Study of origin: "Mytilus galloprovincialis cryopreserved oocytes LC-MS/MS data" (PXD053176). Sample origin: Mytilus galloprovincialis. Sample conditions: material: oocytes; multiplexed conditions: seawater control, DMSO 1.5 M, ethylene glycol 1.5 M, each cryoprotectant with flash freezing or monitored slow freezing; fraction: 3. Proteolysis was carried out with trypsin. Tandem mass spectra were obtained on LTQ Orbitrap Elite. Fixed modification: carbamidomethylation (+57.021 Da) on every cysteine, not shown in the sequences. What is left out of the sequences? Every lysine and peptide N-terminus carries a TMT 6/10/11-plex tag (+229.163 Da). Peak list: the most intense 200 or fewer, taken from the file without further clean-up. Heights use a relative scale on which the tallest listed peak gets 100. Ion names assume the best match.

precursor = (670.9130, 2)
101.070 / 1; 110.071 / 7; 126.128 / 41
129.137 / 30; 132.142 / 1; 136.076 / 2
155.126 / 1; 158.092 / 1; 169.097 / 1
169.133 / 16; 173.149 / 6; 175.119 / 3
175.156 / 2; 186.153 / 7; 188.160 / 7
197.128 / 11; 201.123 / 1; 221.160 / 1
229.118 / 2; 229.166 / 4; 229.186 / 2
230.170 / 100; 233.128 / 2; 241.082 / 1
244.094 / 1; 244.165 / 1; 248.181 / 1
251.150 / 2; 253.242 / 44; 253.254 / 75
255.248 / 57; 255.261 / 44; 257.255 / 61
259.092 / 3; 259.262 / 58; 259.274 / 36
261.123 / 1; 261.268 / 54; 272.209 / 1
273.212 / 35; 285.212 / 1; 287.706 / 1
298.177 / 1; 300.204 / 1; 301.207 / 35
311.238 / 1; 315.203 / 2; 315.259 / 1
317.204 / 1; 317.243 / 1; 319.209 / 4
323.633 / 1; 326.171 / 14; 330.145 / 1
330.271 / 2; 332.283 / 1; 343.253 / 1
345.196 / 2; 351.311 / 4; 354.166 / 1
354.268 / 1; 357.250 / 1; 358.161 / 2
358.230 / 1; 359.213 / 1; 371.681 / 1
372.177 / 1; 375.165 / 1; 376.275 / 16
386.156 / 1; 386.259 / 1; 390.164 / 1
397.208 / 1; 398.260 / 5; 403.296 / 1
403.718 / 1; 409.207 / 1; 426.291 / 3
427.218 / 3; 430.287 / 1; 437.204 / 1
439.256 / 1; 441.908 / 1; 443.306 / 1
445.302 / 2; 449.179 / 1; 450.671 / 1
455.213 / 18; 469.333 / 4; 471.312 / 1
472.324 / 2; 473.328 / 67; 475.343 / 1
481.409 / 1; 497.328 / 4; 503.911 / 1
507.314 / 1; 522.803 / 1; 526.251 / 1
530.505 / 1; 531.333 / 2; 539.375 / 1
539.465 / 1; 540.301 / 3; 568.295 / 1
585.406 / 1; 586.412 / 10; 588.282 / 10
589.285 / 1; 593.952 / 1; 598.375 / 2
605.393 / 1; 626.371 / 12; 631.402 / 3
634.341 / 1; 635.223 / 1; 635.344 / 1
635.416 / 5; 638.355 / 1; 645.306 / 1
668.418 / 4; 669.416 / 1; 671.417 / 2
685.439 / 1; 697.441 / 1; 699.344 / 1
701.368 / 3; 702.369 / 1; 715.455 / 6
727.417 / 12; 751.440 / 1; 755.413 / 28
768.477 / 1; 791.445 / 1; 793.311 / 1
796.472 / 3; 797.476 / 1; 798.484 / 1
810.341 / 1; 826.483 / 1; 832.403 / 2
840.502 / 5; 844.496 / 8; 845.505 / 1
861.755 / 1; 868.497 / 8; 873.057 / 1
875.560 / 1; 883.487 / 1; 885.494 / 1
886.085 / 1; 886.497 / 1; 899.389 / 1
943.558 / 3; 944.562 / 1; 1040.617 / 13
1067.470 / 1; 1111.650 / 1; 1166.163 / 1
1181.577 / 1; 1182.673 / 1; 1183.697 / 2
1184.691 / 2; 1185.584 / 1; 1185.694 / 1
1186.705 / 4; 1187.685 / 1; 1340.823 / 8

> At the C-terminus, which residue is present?
Lysine, K.

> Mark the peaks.
376.275: y1 +K; 473.328: y2 +P; 586.412: y3 +L; 715.455: y4 +E; 358.230: y4^2; 844.496: y5 +E; 943.558: y6 +V; 1040.617: y7 +P; 301.207: b1 +A; 398.260: b2 +P; 497.328: b3 +V; 626.371: b4 +E; 755.413: b5 +E; 868.497: b6 +L; 697.441: y4-H2O; 826.483: y5-H2O; 273.212: a1; 469.333: a3; 598.375: a4; 727.417: a5; 840.502: a6; 1340.823: parent; 326.171: internal PVE; 354.166: internal EEL-H2O; 358.161: internal VEE; 372.177: internal EEL; 455.213: internal PVEE; 568.295: internal PVEEL; 230.170: intact tag; 126.128: reporter ion; 129.137: reporter ion; 845.505: y5 iso1; 944.562: y6 iso1

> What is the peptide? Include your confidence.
{"APVEELPK": "confident, 99%"}